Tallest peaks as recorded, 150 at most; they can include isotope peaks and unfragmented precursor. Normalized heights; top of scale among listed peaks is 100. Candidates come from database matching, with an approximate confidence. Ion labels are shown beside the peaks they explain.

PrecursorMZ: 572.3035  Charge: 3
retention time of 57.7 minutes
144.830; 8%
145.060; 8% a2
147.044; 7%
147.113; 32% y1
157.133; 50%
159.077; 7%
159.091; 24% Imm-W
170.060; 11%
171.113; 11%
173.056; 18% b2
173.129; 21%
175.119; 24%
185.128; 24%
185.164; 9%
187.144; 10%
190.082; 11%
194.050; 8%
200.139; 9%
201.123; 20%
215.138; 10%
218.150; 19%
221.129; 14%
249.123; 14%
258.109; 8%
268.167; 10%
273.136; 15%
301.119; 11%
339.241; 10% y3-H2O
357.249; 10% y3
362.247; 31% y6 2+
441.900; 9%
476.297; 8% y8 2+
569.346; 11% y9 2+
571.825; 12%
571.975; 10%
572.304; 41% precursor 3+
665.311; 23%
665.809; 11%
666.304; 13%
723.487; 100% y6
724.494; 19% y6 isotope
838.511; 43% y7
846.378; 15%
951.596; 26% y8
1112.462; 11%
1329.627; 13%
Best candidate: DGQYNWLDPLRPIK
Certainty: 99%
Close rivals: -
PTMs: none | Chemical formula: C79H119N21O22 | Precursor error: +2.8 ppm | Explained intensity: 46% | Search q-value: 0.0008 | Observed mass: 1713.889 Da

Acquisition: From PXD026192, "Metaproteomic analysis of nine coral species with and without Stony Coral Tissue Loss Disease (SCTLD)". Experimental condition: organism: Pseudodiploria strigosa; material: coral nubbin (tissue with skeleton). Protease used: trypsin. The mass spectrometer used for acquisition was Orbitrap Fusion Lumos.